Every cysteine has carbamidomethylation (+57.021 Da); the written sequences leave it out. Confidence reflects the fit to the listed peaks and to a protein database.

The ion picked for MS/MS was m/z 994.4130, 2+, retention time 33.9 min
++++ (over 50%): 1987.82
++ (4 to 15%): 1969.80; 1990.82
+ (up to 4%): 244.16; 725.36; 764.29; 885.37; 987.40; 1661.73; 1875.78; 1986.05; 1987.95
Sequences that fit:
1) NPDGDQHGPWCYTTDPK - 0.60
2) none of these - 0.40
Observed mass: 1986.811 Da
Matched peaks:
244.16	y2
1661.73	y14
764.29	b7
1987.82	p

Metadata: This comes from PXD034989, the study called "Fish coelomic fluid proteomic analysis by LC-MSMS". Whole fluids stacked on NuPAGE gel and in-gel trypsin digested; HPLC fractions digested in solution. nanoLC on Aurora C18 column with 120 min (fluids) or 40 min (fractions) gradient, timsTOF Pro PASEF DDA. Digestion protease: trypsin. Instrument for these spectra: timsTOF Pro.